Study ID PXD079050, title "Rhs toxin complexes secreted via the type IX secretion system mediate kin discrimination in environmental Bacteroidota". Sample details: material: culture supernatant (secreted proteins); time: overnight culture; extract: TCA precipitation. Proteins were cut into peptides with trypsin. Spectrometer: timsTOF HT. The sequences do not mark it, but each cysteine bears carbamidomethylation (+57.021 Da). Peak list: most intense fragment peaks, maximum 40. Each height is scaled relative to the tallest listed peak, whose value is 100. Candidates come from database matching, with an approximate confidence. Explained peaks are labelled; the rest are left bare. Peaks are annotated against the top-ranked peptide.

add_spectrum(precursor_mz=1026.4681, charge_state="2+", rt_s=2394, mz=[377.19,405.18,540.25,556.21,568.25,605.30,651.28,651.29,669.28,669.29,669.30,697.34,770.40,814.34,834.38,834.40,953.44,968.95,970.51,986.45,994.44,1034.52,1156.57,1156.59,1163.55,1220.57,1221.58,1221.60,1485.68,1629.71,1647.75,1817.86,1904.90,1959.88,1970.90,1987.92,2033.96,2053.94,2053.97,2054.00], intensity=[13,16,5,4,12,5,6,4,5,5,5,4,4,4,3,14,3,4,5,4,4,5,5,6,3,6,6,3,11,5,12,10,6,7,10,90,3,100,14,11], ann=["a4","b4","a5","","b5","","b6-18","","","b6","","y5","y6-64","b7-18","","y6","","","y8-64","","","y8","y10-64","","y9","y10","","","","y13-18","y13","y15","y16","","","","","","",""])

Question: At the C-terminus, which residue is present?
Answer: Arginine, symbol R.

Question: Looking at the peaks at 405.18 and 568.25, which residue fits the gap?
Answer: Between the peaks lies a gap of 163.07, matching tyrosine (Y), for which the residue mass is 163.06.

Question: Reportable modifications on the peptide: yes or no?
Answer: Yes, modified as follows: oxidation on M1 and oxidation on M13.

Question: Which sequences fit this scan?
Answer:
  M[Oxidation]SGIYTYGETVHM[Oxidation]FVER | 99%

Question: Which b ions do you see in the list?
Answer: b4, b5 and b6.